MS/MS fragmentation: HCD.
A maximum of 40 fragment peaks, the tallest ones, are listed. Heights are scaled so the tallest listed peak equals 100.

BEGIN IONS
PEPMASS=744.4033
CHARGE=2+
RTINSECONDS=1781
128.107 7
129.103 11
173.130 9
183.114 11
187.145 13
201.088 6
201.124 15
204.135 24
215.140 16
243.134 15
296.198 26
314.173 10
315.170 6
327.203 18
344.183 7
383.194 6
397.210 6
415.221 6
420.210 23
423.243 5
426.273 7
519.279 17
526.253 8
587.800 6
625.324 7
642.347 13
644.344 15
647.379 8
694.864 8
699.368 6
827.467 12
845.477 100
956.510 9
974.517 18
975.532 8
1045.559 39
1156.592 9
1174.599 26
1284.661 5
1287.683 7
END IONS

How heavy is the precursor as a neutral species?
It comes to 1486.792 Da, via (m/z − 1.00728) × 2.

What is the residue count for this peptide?
Length: 14 residues.

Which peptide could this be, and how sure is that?
VTIEAQ(deam)PTKVSEGK
Match probability: 99%

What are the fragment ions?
[(129.103, "y(1)-18"), (173.130, "a(2)"), (183.114, "b(2)-18"), (187.145, "internal TI-28"), (201.088, "internal EA"), (201.124, "b(2)"), (204.135, "y(2)"), (215.140, "internal TI"), (243.134, "internal IE"), (296.198, "b(3)-18"), (314.173, "internal IEA"), (315.170, "y(3)-18"), (327.203, "internal PTK"), (344.183, "internal TIE"), (415.221, "internal TIEA"), (420.210, "y(4)"), (423.243, "y(8)^2+"), (426.273, "internal PTKV"), (519.279, "y(5)"), (587.800, "y(11)^2+"), (625.324, "b(6)-18"), (642.347, "internal PTKVSE"), (644.344, "y(12)^2+"), (647.379, "y(6)"), (694.864, "y(13)^2+"), (827.467, "y(8)-18"), (845.477, "y(8)"), (956.510, "y(9)-18"), (974.517, "y(9)"), (1045.559, "y(10)"), (1156.592, "y(11)-18"), (1174.599, "y(11)"), (1284.661, "b(12)"), (1287.683, "y(12)")]

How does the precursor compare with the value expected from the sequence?
Compared with the calculated m/z (744.4012), the error amounts to +2.8 ppm.